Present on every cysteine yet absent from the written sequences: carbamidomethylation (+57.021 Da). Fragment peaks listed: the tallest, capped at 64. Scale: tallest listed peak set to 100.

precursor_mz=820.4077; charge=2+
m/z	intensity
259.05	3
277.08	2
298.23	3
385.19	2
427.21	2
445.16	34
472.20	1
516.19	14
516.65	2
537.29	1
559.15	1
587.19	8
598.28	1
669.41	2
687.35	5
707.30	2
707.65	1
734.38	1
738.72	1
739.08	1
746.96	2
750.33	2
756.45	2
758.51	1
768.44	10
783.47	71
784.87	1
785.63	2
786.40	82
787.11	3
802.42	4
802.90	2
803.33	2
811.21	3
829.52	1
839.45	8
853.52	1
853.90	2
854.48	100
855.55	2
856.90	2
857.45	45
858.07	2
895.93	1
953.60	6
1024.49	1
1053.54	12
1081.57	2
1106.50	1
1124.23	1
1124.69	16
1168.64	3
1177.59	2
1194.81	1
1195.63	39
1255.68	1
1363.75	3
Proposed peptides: {"ALEASSGAVAPVAAPAEE": "high, 99%"}
Mods: none; Formula: C70H114N18O27; Calculated monoisotopic mass: 1638.8101 Da; Backbone bonds with an ion: 9 of 17; Protein match: 30S ribosomal protein S20 (AB1Y20_015452, A0AB34K1J3); Residues: 121-138; Order taken from the database: A1-S5, G7-A8, P11-V12, P15-A16
Peak identities: 259.05 y2-H2O, 277.08 y2, 445.16 y4, 516.19 y5, 587.19 y6, 669.41 b8-H2O, 687.35 b8, 768.44 b9-H2O, 783.47 y8, 786.40 b9, 839.45 b10-H2O, 854.48 y9, 855.55 y9 isotope, 857.45 b10, 953.60 y10, 1053.54 b12, 1081.57 y12, 1124.69 b13, 1168.64 y13, 1177.59 b14-H2O, 1195.63 b14, 1363.75 b16

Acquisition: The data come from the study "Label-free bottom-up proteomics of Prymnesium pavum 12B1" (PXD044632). The sample was sourced from Prymnesium parvum. The sample: strain: 12B1; material: lyophilized cell pellet; extract: tryptic peptides (urea/SDS lysate). The digest was prepared with trypsin. MS/MS on Orbitrap Fusion, fragmentation by CID. Fragment m/z values are accurate only to about 0.5.